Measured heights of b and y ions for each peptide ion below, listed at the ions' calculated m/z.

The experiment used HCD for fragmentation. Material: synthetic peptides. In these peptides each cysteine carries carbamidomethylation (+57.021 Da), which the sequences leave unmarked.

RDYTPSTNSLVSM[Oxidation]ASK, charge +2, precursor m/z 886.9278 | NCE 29
147.113 (27) y(1)
234.145 (52) y(2)
272.135 (23) b(2)
305.182 (31) y(3)
452.217 (18) y(4)
511.731 (33) b(9)²⁺
536.246 (45) b(4)
539.249 (73) y(5)
617.807 (12) b(11)²⁺
638.318 (20) y(6)
720.331 (14) b(6)
935.422 (15) b(8)
1022.454 (33) b(9)
1135.538 (49) b(10)
1234.606 (100) b(11)
1237.609 (13) y(12)
1321.638 (14) b(12)
1468.674 (11) b(13)

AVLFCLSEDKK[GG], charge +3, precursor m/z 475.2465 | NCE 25
171.113 (71) b(2)
261.156 (36) y(1)
284.197 (22) b(3)
360.680 (6) y(5)²⁺
389.251 (7) y(2)
431.265 (4) b(4)
497.237 (50) y(7)²⁺
504.278 (19) y(3)
570.771 (60) y(8)²⁺
591.296 (9) b(5)
627.313 (56) y(9)²⁺
633.320 (27) y(4)
720.352 (100) y(5)
833.436 (61) y(6)
993.467 (53) y(7)
1140.535 (6) y(8)

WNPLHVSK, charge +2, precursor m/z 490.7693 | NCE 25
147.113 (2) y(1)
234.145 (3) y(2)
301.130 (29) b(2)
333.213 (2) y(3)
340.708 (6) y(6)²⁺
397.730 (2) y(7)²⁺
470.272 (4) y(4)
583.356 (2) y(5)
680.409 (100) y(6)
747.394 (2) b(6)
794.452 (10) y(7)
834.426 (2) b(7)

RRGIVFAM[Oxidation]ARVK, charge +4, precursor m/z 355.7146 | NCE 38
147.113 (27) y(1)
157.108 (8) b(2)²⁺
185.619 (25) b(3)²⁺
237.163 (4) y(4)²⁺
242.161 (41) b(4)²⁺
246.181 (6) y(2)
291.695 (100) b(5)²⁺
313.210 (1) b(2)
365.230 (82) b(6)²⁺
370.231 (5) b(3)
392.226 (3) b(10)³⁺
400.748 (35) b(7)²⁺
402.282 (10) y(3)
473.319 (30) y(4)
474.266 (2) b(8)²⁺
483.315 (15) b(4)
582.383 (14) b(5)
620.355 (7) y(5)
632.371 (2) y(11)²⁺
691.392 (2) y(6)
729.452 (5) b(6)
800.489 (2) b(7)

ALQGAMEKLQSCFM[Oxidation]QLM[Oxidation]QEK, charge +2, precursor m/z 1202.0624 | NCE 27
276.155 (10) y(2)
370.208 (12) b(4)
404.214 (27) y(3)
441.246 (31) b(5)
551.249 (52) y(4)
572.286 (21) b(6)
664.333 (29) y(5)
701.329 (50) b(7)
792.392 (20) y(6)
829.424 (35) b(8)
939.427 (17) y(7)
942.508 (100) b(9)
981.943 (10) y(15)²⁺
1045.973 (20) y(17)²⁺
1070.566 (95) b(10)
1086.496 (12) y(8)
1110.002 (34) y(18)²⁺
1129.010 (15) b(19)²⁺
1157.598 (32) b(11)
1246.526 (22) y(9)
1317.629 (15) b(12)
1333.558 (75) y(10)
1461.617 (40) y(11)
1464.697 (14) b(13)
1574.701 (32) y(12)
1611.733 (13) b(14)
1702.796 (22) y(13)

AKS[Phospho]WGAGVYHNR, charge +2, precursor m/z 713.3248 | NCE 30
175.119 (17) y(1)
200.139 (90) b(2)
289.162 (15) y(2)
367.138 (6) b(3)
426.221 (20) y(3)
437.220 (5) y(8)²⁺
530.260 (23) y(9)²⁺
589.284 (33) y(4)
613.759 (16) y(10)²⁺
677.806 (5) y(11)²⁺
688.353 (6) y(5)
745.374 (51) y(6)
816.411 (30) y(7)
873.433 (67) y(8)
1059.512 (100) y(9)
1226.510 (13) y(10)

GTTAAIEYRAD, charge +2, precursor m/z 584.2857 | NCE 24
134.045 (3) y(1)
159.076 (8) b(2)
205.082 (11) y(2)
260.124 (7) b(3)
331.161 (25) b(4)
361.183 (17) y(3)
383.690 (4) y(6)²⁺
402.198 (46) b(5)
419.209 (4) y(7)²⁺
454.727 (3) y(8)²⁺
482.248 (6) b(9)²⁺
505.251 (20) y(9)²⁺
515.282 (16) b(6)
517.767 (3) b(10)²⁺
524.246 (54) y(4)
555.775 (1) y(10)²⁺
644.325 (5) b(7)
653.289 (98) y(5)
766.373 (100) y(6)
807.388 (2) b(8)
837.410 (80) y(7)
908.447 (27) y(8)
963.489 (5) b(9)
1009.495 (9) y(9)

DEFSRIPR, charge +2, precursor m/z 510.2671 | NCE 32
175.119 (12) y(1)
245.077 (21) b(2)
271.182 (2) y(4)²⁺
272.172 (16) y(2)
314.698 (3) y(5)²⁺
385.256 (9) y(3)
388.232 (42) y(6)²⁺
392.145 (3) b(3)
452.754 (100) y(7)²⁺
628.389 (2) y(5)
635.278 (11) b(5)
748.362 (8) b(6)
845.415 (3) b(7)

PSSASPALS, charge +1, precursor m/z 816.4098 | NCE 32
185.092 (23) b(2)
219.134 (19) y(2)
272.124 (21) b(3)
290.171 (5) y(3)
343.161 (26) b(4)
387.224 (100) y(4)
430.193 (64) b(5)
474.256 (23) y(5)
527.246 (11) b(6)
598.283 (30) b(7)
711.367 (21) b(8)

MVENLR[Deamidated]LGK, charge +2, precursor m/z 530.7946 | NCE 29
147.113 (4) y(1)
204.134 (15) y(2)
231.116 (54) b(2)
317.218 (22) y(3)
360.159 (7) b(3)
465.274 (4) y(8)²⁺
474.202 (3) b(4)
474.303 (10) y(4)
587.286 (5) b(5)
587.388 (8) y(5)
701.430 (21) y(6)
830.473 (100) y(7)
929.541 (23) y(8)

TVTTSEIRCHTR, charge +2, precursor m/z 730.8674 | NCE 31
175.119 (100) y(1)
201.123 (47) b(2)
276.167 (23) y(2)
302.171 (11) b(3)
403.219 (13) b(4)
413.226 (19) y(3)
421.724 (81) y(6)²⁺
529.762 (15) y(8)²⁺
573.256 (30) y(4)
630.809 (44) y(10)²⁺
643.812 (10) b(11)²⁺
680.344 (12) y(11)²⁺
888.479 (15) b(8)
1185.568 (18) b(10)
1286.616 (20) b(11)

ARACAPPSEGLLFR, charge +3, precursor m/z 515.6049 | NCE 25
175.119 (3) y(1)
230.110 (2) b(4)²⁺
265.629 (12) b(5)²⁺
274.681 (1) y(4)²⁺
314.155 (43) b(6)²⁺
322.187 (11) y(2)
362.682 (9) b(7)²⁺
406.198 (6) b(8)²⁺
435.271 (18) y(3)
459.213 (7) b(4)
459.756 (4) y(8)²⁺
470.719 (2) b(9)²⁺
499.230 (6) b(10)²⁺
508.282 (53) y(9)²⁺
530.250 (100) b(5)
548.355 (7) y(4)
555.772 (3) b(11)²⁺
605.377 (37) y(5)
627.303 (5) b(6)
734.420 (14) y(6)
811.388 (5) b(8)
821.452 (19) y(7)
918.504 (28) y(8)
940.431 (1) b(9)
997.452 (6) b(10)
1015.557 (2) y(9)
1110.536 (1) b(11)

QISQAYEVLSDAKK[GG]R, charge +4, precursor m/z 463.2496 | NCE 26
175.119 (3) y(1)
242.150 (4) b(2)
308.698 (2) y(4)²⁺
329.182 (2) b(3)
344.205 (4) y(8)³⁺
366.212 (4) y(5)²⁺
409.728 (32) y(6)²⁺
441.574 (8) y(10)³⁺
457.241 (16) b(4)
466.270 (72) y(7)²⁺
515.804 (74) y(8)²⁺
528.278 (39) b(5)
545.352 (3) y(3)
580.325 (100) y(9)²⁺
616.389 (5) y(4)
661.857 (30) y(10)²⁺
691.341 (6) b(6)
731.416 (5) y(5)
818.448 (19) y(6)
820.384 (5) b(7)
931.532 (6) y(7)